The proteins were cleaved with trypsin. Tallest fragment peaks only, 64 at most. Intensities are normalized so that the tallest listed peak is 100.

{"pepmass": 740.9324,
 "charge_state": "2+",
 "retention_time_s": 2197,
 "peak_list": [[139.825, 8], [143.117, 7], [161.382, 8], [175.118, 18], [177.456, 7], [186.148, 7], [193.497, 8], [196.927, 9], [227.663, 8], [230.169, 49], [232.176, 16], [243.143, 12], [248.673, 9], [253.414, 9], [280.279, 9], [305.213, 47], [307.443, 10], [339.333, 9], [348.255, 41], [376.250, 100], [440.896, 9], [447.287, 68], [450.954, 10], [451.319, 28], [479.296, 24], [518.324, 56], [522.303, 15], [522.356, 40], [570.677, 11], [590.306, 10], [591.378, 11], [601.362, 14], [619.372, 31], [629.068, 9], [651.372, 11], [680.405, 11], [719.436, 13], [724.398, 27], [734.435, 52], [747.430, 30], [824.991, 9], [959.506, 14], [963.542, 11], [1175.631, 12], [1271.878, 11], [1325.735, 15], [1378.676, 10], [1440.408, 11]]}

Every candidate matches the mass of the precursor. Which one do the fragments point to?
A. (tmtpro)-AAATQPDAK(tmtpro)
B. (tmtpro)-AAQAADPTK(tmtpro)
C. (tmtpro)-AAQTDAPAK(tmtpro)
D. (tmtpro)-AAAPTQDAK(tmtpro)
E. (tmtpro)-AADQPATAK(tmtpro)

(A)
Tally of matched b and y ions: 10 for A, 3 for B, 5 for C, 7 for D and 5 for E.

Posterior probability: 99%
What each peak is: 305.213 = intact tag, 348.255 = a1, 376.250 = b1, 447.287 = b2, 451.319 = y1, 518.324 = b3, 522.356 = y2, 591.378 = a4, 601.362 = b4-H2O, 619.372 = b4, 719.436 = a5, 734.435 = y4, 747.430 = b5, 959.506 = b7, 963.542 = y6